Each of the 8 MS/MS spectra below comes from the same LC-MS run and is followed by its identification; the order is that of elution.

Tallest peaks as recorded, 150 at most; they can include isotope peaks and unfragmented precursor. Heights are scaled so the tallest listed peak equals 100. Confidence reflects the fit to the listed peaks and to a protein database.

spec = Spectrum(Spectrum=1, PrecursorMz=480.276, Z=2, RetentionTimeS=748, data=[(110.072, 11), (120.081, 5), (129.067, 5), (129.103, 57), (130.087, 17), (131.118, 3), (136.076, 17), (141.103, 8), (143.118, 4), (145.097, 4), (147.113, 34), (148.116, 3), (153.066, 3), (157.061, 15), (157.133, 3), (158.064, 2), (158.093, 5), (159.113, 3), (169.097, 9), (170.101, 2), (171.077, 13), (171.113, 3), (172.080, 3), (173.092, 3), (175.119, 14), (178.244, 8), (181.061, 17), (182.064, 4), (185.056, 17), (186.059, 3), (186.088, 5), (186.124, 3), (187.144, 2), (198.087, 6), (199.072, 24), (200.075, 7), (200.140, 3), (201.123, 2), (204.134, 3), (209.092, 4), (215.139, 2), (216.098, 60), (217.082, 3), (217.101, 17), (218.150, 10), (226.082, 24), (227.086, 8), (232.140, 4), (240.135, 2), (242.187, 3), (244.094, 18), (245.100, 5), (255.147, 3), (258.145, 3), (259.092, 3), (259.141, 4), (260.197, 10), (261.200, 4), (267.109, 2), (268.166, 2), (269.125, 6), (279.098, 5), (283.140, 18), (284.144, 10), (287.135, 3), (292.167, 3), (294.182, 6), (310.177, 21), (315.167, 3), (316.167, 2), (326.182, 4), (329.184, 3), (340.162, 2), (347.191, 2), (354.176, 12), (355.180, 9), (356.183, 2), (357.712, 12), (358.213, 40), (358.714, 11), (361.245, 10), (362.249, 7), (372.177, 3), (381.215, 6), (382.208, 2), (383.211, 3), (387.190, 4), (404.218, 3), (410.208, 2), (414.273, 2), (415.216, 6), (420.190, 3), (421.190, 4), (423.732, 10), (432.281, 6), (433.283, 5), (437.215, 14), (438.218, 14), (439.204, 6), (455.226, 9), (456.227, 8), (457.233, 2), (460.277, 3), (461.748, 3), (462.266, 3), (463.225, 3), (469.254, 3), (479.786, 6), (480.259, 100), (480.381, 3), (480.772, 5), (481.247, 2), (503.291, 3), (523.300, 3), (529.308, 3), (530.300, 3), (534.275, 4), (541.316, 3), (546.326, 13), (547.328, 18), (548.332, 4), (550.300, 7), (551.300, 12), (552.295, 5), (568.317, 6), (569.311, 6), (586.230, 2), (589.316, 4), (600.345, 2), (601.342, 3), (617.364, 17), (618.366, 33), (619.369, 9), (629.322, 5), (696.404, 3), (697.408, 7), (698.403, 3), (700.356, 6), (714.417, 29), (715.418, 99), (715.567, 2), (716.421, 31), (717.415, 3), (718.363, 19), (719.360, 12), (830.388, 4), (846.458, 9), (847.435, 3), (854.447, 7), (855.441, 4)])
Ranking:
* IKEELEAK | 90%
Monoisotopic mass: 958.5335 Da
Explained intensity: 15%
Bond coverage: 7 of 7
Assignments: 129.103 = y1-H2O, 130.087 = y1-NH3, 147.113 = y1, 148.116 = y1 13C, 200.140 = y2-H2O, 201.123 = y2-NH3, 218.150 = y2, 242.187 = b2, 329.184 = y3-H2O, 347.191 = y3, 415.216 = y7-NH3++, 423.732 = y7++, 460.277 = y4, 589.316 = y5, 700.356 = y6-H2O, 718.363 = y6, 719.360 = y6 13C, 846.458 = y7
Probably co-isolated: NEPANATLK (2+, m/z 479.25): 244.094 = b2, 260.197 = y2, 361.245 = y3, 432.281 = y4, 546.326 = y5, 617.364 = y6, 714.417 = y7

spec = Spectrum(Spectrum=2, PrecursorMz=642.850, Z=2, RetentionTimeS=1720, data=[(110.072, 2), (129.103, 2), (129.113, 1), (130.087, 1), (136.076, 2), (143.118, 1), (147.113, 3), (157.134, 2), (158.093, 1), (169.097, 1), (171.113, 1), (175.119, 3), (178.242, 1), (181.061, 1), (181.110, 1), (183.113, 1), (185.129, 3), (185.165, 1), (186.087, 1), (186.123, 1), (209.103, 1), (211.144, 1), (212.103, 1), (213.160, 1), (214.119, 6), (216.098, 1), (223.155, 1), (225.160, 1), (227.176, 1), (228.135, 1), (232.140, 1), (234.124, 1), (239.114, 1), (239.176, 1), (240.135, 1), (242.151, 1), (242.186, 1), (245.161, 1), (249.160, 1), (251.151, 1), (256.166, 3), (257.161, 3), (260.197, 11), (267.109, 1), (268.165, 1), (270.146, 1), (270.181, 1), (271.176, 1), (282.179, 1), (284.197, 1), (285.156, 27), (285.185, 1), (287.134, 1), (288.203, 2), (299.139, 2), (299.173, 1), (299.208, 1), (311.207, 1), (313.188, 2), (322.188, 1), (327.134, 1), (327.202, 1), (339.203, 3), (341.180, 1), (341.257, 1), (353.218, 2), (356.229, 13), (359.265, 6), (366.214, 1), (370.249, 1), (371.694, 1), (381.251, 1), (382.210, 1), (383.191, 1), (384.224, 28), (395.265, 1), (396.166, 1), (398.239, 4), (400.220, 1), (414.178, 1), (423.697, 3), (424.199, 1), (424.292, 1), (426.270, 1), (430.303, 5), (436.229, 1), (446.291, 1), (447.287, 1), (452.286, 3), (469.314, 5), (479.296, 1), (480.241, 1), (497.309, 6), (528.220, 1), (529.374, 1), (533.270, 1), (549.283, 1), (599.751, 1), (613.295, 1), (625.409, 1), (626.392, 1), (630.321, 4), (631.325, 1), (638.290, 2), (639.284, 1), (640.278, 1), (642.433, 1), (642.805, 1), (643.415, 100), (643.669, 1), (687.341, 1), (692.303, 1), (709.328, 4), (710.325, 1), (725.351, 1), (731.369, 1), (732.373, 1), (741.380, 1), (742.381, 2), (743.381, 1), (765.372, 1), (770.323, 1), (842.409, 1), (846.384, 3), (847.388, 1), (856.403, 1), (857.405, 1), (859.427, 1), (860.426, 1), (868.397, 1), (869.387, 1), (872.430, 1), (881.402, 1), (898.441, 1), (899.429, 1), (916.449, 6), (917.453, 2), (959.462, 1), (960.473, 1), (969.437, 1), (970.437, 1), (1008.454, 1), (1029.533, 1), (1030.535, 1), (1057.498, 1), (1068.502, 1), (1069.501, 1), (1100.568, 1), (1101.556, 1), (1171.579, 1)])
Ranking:
* IAAIGQTPATADR | 90%
Monoisotopic mass: 1283.6834 Da
Explained intensity: 10%
Bond coverage: 8 of 12
Assignments: 129.113 = immonium R, 157.134 = a2, 158.093 = y1-NH3, 175.119 = y1, 185.129 = b2, 256.166 = b3, 426.270 = b5, 533.270 = y5, 613.295 = y6-NH3, 630.321 = y6, 631.325 = y6 13C, 731.369 = y7, 732.373 = y7 13C, 842.409 = y8-NH3, 859.427 = y8, 860.426 = y8 13C, 898.441 = y9-H2O, 899.429 = y9-NH3, 916.449 = y9, 917.453 = y9 13C, 1029.533 = y10, 1030.535 = y10 13C, 1100.568 = y11

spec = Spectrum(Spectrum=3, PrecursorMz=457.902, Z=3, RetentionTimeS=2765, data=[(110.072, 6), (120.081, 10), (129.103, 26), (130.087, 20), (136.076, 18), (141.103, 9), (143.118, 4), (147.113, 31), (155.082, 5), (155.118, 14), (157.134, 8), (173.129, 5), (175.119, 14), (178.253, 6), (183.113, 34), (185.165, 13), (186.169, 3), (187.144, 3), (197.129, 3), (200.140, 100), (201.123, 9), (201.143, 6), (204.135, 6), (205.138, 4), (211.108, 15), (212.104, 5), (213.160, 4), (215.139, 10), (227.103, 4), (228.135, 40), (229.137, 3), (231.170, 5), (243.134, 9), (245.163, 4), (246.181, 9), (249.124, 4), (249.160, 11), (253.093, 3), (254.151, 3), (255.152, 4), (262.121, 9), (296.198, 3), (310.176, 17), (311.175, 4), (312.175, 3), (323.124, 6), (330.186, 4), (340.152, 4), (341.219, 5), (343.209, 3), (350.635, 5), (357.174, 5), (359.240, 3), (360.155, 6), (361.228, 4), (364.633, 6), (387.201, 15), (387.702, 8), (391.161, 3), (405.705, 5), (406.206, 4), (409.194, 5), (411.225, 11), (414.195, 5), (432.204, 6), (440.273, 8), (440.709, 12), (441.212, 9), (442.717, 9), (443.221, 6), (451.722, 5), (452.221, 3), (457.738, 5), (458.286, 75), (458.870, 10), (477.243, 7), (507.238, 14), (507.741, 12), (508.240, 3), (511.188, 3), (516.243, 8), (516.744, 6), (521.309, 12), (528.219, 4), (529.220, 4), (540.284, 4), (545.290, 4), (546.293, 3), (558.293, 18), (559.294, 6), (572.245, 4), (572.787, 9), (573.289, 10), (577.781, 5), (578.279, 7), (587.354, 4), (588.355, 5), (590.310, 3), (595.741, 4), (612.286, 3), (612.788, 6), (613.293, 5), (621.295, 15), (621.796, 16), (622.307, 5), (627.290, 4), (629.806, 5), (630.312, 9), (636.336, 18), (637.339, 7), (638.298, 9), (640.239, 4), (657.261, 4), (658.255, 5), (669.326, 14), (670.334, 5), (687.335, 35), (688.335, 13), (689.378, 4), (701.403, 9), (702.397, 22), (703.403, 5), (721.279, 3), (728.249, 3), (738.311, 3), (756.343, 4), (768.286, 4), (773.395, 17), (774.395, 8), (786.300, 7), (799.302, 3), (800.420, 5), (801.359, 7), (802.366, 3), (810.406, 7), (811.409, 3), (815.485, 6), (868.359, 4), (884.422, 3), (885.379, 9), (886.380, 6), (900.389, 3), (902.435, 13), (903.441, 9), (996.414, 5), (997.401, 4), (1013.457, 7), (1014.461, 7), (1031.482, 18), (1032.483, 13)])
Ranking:
* LNIEEHDFQVK | 99%
Monoisotopic mass: 1370.6830 Da
Explained intensity: 40%
Bond coverage: 9 of 10
Species: Moorella thermoacetica
Assignments: 110.072 = immonium H, 120.081 = immonium F, 129.103 = y1-H2O, 130.087 = y1-NH3, 147.113 = y1, 200.140 = a2, 201.143 = a2 13C, 211.108 = b2-NH3, 228.135 = b2, 229.137 = b2 13C, 246.181 = y2, 341.219 = b3, 387.201 = y6++, 387.702 = y6++ 13C, 391.161 = DFQ internal, 442.717 = y7-H2O++, 443.221 = y7-H2O++ 13C, 451.722 = y7++, 452.221 = y7++ 13C, 507.238 = y8-H2O++, 507.741 = y8-H2O++ 13C, 508.240 = y8-H2O++ 13C2, 516.243 = y8++, 516.744 = y8++ 13C, 521.309 = y4, 528.219 = HDFQ internal, 572.787 = y9++, 573.289 = y9++ 13C, 621.295 = y10-NH3++, 621.796 = y10-NH3++ 13C, 629.806 = y10++, 636.336 = y5, 637.339 = y5 13C, 773.395 = y6, 774.395 = y6 13C, 884.422 = y7-H2O, 902.435 = y7, 903.441 = y7 13C, 1031.482 = y8, 1032.483 = y8 13C
Probably co-isolated: NLEFTYK (2+, m/z 457.74): 310.176 = y2, 357.174 = b3, 411.225 = y3, 558.293 = y4, 687.335 = y5, 800.420 = y6

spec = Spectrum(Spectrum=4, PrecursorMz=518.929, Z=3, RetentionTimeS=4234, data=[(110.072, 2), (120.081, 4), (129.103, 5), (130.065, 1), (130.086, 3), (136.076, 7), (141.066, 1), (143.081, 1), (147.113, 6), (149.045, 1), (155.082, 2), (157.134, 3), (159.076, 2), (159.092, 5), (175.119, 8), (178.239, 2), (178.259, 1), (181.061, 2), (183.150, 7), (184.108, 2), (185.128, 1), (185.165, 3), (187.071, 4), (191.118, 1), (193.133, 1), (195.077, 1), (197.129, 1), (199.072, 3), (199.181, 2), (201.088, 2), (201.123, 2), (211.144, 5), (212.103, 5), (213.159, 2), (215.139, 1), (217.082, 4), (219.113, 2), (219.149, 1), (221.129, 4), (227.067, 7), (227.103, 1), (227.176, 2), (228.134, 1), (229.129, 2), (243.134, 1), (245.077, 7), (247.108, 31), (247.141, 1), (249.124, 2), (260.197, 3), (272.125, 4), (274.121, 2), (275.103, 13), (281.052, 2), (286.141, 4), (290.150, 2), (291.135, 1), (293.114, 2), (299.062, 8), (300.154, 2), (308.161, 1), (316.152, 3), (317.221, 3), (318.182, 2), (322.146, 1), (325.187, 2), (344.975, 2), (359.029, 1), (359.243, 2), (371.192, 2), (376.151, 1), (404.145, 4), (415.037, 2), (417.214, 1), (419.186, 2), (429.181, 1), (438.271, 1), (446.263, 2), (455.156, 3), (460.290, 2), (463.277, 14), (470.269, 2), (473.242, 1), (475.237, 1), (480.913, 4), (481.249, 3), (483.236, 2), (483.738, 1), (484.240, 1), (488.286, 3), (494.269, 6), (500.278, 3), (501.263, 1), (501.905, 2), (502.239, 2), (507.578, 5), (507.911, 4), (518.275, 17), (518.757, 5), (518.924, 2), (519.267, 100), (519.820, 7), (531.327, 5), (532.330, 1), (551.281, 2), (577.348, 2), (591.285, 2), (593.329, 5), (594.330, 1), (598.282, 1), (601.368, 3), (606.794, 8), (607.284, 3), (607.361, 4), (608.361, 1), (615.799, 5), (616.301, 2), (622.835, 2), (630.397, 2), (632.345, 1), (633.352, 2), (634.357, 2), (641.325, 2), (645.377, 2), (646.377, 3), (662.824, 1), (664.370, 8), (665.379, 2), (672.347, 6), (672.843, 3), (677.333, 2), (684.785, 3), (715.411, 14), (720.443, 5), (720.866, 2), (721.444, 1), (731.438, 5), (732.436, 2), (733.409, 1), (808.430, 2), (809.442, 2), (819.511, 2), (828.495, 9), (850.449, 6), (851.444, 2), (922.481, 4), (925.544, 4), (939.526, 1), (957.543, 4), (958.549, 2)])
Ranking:
* NPLENHWAFEGLK | 99%
Monoisotopic mass: 1553.7627 Da
Explained intensity: 18%
Bond coverage: 11 of 12
Assignments: 110.072 = immonium H, 120.081 = immonium F, 129.103 = y1-H2O, 130.086 = y1-NH3, 147.113 = y1, 159.092 = immonium W, 184.108 = a2, 195.077 = b2-NH3, 212.103 = b2, 260.197 = y2, 300.154 = EGL internal, 308.161 = b3-NH3, 317.221 = y3, 325.187 = b3, 417.214 = y7-NH3++, 446.263 = y4, 480.913 = y12+++, 481.249 = y12+++ 13C, 551.281 = y9++, 593.329 = y5, 594.330 = y5 13C, 606.794 = y10-H2O++, 607.284 = y10-NH3++, 615.799 = y10++, 616.301 = y10++ 13C, 664.370 = y6, 665.379 = y6 13C, 672.347 = y11++, 672.843 = y11++ 13C, 720.866 = y12++, 850.449 = y7
Probably co-isolated: LPINLEAIR (2+, m/z 519.82): 175.119 = y1, 211.144 = b2, 359.243 = y3, 438.271 = b4, 488.286 = y4, 601.368 = y5, 715.411 = y6, 828.495 = y7, 925.544 = y8

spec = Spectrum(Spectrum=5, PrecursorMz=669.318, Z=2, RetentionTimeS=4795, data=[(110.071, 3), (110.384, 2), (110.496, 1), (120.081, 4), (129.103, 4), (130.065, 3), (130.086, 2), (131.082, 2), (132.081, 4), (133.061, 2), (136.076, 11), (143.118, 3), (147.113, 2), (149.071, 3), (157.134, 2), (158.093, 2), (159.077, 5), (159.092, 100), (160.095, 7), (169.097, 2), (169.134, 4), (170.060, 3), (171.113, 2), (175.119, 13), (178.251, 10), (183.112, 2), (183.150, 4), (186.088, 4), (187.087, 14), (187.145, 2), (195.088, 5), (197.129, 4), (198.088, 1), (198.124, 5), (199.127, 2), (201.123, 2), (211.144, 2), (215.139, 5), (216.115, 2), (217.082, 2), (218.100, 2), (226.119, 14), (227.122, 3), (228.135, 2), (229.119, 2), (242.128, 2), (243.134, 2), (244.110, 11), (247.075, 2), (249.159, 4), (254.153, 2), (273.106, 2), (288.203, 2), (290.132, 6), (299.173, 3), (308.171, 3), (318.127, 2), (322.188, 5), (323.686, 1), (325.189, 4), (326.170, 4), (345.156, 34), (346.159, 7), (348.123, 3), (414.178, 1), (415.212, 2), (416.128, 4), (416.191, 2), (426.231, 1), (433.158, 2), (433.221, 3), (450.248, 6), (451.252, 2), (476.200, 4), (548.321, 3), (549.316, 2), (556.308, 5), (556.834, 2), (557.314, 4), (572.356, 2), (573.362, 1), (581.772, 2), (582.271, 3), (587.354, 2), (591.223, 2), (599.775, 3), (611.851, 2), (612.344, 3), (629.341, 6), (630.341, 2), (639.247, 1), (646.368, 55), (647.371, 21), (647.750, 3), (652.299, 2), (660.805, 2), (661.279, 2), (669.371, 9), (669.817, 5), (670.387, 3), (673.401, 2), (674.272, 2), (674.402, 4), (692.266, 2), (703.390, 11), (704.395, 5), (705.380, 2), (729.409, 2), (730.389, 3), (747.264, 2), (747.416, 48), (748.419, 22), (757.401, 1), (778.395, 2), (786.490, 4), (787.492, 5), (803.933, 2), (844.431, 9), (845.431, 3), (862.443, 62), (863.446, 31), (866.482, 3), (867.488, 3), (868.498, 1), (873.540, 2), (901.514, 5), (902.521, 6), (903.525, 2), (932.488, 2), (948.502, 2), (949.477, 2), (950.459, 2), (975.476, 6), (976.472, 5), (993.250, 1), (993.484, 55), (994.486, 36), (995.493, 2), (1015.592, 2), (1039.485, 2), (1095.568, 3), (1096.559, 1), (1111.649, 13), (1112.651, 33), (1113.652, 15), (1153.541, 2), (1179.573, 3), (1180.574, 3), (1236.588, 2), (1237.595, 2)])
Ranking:
* TGWMDTPVQFR | 99%
Monoisotopic mass: 1336.6234 Da
Explained intensity: 64%
Bond coverage: 10 of 10
Species: Moorella thermoacetica
Assignments: 120.081 = immonium F, 131.082 = a2, 158.093 = y1-NH3, 159.077 = b2, 159.092 = immonium W, 160.095 = immonium W 13C, 169.134 = PV-CO internal, 175.119 = y1, 197.129 = PV internal, 216.115 = GW-CO internal, 217.082 = DT internal, 228.135 = VQ internal, 244.110 = GW internal, 247.075 = MD internal, 290.132 = WM-CO internal, 318.127 = WM internal, 322.188 = y2, 323.686 = y5++, 325.189 = PVQ internal, 345.156 = b3, 346.159 = b3 13C, 348.123 = MDT internal, 433.158 = WMD internal, 433.221 = y3-NH3, 450.248 = y3, 451.252 = y3 13C, 476.200 = b4, 549.316 = y4, 581.772 = y9-NH3++, 591.223 = b5, 629.341 = y5-NH3, 630.341 = y5-NH3 13C, 646.368 = y5, 647.371 = y5 13C, 660.805 = parent-NH3++, 692.266 = b6, 729.409 = y6-H2O, 730.389 = y6-NH3, 747.416 = y6, 748.419 = y6 13C, 844.431 = y7-H2O, 845.431 = y7-H2O 13C, 862.443 = y7, 863.446 = y7 13C, 975.476 = y8-H2O, 976.472 = y8-H2O 13C, 993.484 = y8, 994.486 = y8 13C, 995.493 = y8 13C2, 1179.573 = y9, 1180.574 = y9 13C, 1236.588 = y10, 1237.595 = y10 13C

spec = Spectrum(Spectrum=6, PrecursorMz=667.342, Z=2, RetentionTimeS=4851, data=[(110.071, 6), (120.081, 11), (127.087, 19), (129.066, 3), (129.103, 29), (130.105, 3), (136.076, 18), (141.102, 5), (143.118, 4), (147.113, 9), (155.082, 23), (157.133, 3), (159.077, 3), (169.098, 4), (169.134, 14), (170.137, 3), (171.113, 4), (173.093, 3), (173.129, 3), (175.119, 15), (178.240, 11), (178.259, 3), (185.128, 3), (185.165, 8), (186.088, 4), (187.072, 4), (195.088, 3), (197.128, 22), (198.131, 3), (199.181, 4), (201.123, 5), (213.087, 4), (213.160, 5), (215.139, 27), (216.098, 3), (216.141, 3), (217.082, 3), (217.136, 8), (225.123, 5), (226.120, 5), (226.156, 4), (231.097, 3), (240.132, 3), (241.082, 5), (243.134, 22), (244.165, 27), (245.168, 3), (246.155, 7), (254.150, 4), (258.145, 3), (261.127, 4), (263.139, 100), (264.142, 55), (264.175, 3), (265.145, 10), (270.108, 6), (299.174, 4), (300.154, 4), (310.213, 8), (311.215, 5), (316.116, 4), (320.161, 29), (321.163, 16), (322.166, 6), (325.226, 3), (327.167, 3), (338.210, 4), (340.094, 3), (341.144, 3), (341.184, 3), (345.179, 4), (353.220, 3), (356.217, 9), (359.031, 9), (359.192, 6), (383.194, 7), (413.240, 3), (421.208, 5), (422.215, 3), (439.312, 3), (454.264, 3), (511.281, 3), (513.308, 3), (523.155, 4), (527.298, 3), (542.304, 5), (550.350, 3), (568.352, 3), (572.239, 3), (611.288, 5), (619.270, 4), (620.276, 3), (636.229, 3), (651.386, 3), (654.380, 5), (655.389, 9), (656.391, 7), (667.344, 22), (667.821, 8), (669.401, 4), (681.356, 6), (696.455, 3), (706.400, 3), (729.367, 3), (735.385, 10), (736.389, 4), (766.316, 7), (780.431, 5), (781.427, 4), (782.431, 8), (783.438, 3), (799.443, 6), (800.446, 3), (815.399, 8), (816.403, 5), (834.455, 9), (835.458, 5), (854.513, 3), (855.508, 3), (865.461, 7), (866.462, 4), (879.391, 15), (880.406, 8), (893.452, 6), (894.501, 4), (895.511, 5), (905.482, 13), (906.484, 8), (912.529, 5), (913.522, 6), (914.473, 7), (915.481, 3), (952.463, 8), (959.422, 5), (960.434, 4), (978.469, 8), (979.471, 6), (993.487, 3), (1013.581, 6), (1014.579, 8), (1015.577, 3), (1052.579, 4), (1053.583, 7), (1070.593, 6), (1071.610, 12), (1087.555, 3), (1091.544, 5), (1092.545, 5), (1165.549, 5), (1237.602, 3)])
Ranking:
* ELLVLM[+15.9949]MEDPK | 90%
* ELLVLMM[+15.9949]EDPK | 5%
The peaks do not settle the modification site.
Monoisotopic mass: 1332.6669 Da
Explained intensity: 22%
Bond coverage: 8 of 10
Species: Moorella thermoacetica
Assignments for the first candidate: 129.103 = y1-H2O, 130.105 = y1-H2O 13C, 147.113 = y1, 215.139 = a2, 216.141 = a2 13C, 225.123 = b2-H2O, 226.156 = y2-H2O, 243.134 = b2, 244.165 = y2, 245.168 = y2 13C, 338.210 = b3-H2O, 341.184 = y3-H2O, 356.217 = b3, 359.192 = y3, 550.350 = b5-H2O, 619.270 = y5, 620.276 = y5 13C, 667.344 = parent++, 766.316 = y6, 815.399 = y7-CH4SO, 816.403 = y7-CH4SO 13C, 879.391 = y7, 978.469 = y8, 979.471 = y8 13C, 1091.544 = y9, 1092.545 = y9 13C

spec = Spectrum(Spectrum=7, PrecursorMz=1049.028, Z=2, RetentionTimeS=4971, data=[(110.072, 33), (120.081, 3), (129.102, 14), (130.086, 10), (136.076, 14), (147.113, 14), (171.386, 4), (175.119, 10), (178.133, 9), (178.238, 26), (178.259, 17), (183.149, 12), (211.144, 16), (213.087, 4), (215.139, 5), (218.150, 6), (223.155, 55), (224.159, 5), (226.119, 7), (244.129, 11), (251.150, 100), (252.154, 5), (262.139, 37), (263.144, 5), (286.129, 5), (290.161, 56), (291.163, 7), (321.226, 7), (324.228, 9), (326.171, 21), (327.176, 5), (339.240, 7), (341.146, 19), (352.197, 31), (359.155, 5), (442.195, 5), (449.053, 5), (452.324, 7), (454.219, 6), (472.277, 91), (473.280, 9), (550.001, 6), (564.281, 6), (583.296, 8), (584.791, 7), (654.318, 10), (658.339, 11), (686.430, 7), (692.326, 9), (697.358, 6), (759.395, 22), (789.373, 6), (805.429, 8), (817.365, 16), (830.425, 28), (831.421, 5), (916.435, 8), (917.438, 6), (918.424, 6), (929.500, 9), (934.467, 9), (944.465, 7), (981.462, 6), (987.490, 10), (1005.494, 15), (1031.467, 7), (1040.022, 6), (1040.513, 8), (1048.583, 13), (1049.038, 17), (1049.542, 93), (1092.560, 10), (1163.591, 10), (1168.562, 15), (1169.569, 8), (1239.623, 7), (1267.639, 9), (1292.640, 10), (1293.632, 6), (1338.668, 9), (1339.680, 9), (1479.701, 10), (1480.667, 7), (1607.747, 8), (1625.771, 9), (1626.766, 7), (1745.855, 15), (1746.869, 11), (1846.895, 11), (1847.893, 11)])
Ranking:
* HLTPDQIEAYVATGEPLDK | 99%
Monoisotopic mass: 2096.0426 Da
Explained intensity: 66%
Bond coverage: 14 of 18
Species: Moorella thermoacetica
Assignments: 110.072 = immonium H, 129.102 = y1-H2O, 130.086 = y1-NH3, 136.076 = immonium Y, 147.113 = y1, 183.149 = PL-CO internal, 211.144 = PL internal, 213.087 = PD internal, 215.139 = LT internal, 223.155 = a2, 224.159 = a2 13C, 244.129 = y2-H2O, 251.150 = b2, 252.154 = b2 13C, 262.139 = y2, 263.144 = y2 13C, 326.171 = PLD internal, 327.176 = PLD internal 13C, 341.146 = PDQ internal, 352.197 = b3, 359.155 = ATGE internal, 442.195 = TPDQ internal, 472.277 = y4, 473.280 = y4 13C, 564.281 = b5, 584.791 = b10++, 658.339 = y6, 692.326 = b6, 759.395 = y7, 805.429 = b7, 830.425 = y8, 831.421 = y8 13C, 929.500 = y9, 934.467 = b8, 987.490 = b9-H2O, 1005.494 = b9, 1040.022 = parent-H2O++, 1092.560 = y10, 1163.591 = y11, 1168.562 = b10, 1169.569 = b10 13C, 1267.639 = b11, 1292.640 = y12, 1293.632 = y12 13C, 1338.668 = b12, 1339.680 = b12 13C, 1479.701 = b14-NH3, 1607.747 = b15-H2O, 1625.771 = b15, 1626.766 = b15 13C, 1745.855 = y16, 1746.869 = y16 13C, 1846.895 = y17, 1847.893 = y17 13C

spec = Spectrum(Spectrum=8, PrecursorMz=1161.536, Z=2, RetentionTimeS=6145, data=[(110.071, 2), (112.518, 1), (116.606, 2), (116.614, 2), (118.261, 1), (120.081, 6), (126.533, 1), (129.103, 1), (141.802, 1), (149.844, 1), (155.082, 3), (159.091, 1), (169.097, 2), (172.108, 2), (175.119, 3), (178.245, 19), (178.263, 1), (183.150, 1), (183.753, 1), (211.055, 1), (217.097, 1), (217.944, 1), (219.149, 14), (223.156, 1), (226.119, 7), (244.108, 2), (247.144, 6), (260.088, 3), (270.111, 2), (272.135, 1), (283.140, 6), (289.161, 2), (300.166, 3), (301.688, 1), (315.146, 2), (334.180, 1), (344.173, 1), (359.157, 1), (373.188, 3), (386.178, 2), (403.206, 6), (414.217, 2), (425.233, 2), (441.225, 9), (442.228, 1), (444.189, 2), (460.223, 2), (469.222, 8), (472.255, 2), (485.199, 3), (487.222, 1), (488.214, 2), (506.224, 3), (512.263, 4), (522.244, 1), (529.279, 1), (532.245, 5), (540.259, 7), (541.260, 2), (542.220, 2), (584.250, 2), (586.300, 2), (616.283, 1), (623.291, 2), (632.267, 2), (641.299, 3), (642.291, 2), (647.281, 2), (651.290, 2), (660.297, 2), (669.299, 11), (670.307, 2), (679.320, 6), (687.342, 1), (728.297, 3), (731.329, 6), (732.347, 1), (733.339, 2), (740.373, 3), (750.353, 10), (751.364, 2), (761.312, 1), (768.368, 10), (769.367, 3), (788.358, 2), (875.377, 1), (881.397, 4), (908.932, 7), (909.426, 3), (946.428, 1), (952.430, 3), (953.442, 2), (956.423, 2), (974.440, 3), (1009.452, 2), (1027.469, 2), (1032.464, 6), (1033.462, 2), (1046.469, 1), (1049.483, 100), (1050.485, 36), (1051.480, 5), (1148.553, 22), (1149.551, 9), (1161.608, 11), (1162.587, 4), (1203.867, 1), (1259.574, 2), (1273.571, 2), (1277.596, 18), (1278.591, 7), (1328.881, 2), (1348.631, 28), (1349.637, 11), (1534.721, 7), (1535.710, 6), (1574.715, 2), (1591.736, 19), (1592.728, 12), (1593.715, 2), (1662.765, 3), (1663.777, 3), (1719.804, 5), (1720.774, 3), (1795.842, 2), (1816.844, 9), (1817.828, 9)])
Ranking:
* FVSGDPGAGWAEVPAMAFENNR | 99%
Monoisotopic mass: 2321.0535 Da
Explained intensity: 72%
Bond coverage: 19 of 21
Assignments: 120.081 = immonium F, 155.082 = PG internal, 159.091 = immonium W, 169.097 = PA internal, 175.119 = y1, 219.149 = a2, 226.119 = PGA internal, 244.108 = GW internal, 247.144 = b2, 260.088 = SGD internal, 270.111 = GDP internal, 272.135 = y2-NH3, 283.140 = PGAG internal, 289.161 = y2, 315.146 = AGW internal, 334.180 = b3, 359.157 = VSGD internal, 373.188 = b4-H2O, 386.178 = y3-NH3, 403.206 = y3, 444.189 = GWAE internal, 469.222 = PGAGW internal, 488.214 = b5-H2O, 506.224 = b5, 532.245 = y4, 540.259 = PGAGWA internal, 541.260 = PGAGWA internal 13C, 642.291 = b7-H2O, 660.297 = b7, 679.320 = y5, 731.329 = b8, 732.347 = y6-H2O, 750.353 = y6, 788.358 = b9, 881.397 = y7, 908.932 = y17++, 909.426 = y17++ 13C, 952.430 = y8, 956.423 = b10-H2O, 974.440 = b10, 1027.469 = b11-H2O, 1032.464 = y9-NH3, 1033.462 = y9-NH3 13C, 1049.483 = y9, 1050.485 = y9 13C, 1051.480 = y9 13C2, 1148.553 = y10, 1149.551 = y10 13C, 1259.574 = y11-H2O, 1273.571 = b13, 1277.596 = y11, 1278.591 = y11 13C, 1348.631 = y12, 1349.637 = y12 13C, 1534.721 = y13, 1574.715 = y14-NH3, 1591.736 = y14, 1592.728 = y14 13C, 1662.765 = y15, 1663.777 = y15 13C, 1719.804 = y16, 1816.844 = y17

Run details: The biological source of the sample is Moorella thermoacetica ATCC 39073. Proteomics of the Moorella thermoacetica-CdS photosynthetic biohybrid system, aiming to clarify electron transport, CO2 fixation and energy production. Conditions of this sample: strain: ATCC 39073. The proteins underwent trypsin digestion. Run on Orbitrap Fusion Lumos, fragmented with HCD.